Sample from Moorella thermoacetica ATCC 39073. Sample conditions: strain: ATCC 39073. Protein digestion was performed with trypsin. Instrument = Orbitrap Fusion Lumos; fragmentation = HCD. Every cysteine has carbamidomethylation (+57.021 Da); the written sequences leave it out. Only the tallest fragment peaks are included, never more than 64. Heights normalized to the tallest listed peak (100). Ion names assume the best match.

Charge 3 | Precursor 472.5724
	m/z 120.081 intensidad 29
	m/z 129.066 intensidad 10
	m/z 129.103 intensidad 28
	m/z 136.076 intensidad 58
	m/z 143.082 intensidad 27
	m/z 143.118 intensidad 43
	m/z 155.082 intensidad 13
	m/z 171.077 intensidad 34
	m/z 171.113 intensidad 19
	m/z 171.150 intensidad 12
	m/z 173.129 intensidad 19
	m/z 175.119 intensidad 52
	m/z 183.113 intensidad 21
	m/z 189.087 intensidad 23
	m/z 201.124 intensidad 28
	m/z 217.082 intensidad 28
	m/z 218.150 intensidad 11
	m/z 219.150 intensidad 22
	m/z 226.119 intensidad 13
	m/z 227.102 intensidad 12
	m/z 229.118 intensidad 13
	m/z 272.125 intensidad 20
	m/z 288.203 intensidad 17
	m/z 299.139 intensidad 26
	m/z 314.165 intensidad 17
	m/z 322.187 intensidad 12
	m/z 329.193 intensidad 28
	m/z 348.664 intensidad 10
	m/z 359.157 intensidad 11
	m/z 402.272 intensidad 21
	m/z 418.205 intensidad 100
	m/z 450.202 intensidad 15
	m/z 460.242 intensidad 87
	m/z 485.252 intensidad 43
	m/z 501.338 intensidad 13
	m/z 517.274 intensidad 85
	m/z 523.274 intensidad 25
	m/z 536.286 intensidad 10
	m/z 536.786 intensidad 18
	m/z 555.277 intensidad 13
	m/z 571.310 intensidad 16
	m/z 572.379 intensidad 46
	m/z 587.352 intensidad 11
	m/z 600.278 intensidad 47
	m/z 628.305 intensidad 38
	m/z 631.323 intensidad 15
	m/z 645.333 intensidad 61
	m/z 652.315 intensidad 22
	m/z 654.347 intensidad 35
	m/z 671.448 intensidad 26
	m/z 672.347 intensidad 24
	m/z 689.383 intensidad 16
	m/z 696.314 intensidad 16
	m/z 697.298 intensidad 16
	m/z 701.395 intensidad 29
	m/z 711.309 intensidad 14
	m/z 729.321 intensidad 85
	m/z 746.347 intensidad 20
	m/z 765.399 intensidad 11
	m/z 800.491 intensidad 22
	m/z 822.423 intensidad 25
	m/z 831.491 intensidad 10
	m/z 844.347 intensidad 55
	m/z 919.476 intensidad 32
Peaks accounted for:
mz,ion
175.12,y1
329.19,y3
523.27,y5
652.32,y6
765.40,y7
822.42,y8
919.48,y9
460.24,y9(2+)
171.11,b2
143.12,a2
136.08,imm Y
Peptide candidates: {"AVYYPGLEGHPGR": "99%"}
Backbone bonds with an ion: 8 of 12
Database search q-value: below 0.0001
Precursor neutral mass: 1414.695 Da
Order taken from the database: A1-V2, G9-H10, P11-G12
Looks chimeric with: AAEVAVALAK (2+), giving b2 143.08, y2 218.15, b3 272.13, y4 402.27, y5 501.34, y6 572.38, y7 671.45, y8 800.49